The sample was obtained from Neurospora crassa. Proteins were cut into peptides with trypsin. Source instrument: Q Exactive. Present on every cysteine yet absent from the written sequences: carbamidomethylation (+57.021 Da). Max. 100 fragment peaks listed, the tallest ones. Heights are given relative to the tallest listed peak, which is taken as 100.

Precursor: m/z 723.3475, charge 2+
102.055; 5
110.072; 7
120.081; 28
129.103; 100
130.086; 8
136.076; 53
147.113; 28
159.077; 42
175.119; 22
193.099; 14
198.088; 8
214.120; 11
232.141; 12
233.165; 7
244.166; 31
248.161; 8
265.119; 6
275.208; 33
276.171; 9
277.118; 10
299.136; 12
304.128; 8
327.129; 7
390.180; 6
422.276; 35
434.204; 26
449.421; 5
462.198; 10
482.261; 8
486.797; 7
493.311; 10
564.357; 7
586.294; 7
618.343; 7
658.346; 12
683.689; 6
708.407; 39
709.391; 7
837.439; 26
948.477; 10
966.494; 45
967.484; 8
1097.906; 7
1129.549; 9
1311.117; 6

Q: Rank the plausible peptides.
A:
#1 TGTGYEEGSAAFKK: 99%

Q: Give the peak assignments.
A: 102.055 immonium E, 120.081 immonium F, 129.103 y1-H2O, 130.086 y1-NH3, 136.076 immonium Y, 147.113 y1, 159.077 b2, 275.208 y2, 276.171 int. FK, 299.136 b4-H2O, 422.276 y3, 462.198 b5-H2O, 493.311 y4, 564.357 y5, 708.407 y7, 837.439 y8, 948.477 y9-H2O, 966.494 y9, 1129.549 y10

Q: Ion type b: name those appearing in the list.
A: b2.

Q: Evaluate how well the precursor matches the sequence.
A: The expected m/z is 723.3490, making the error -2.1 ppm.

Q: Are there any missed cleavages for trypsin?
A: The sequence shows 1: after K13.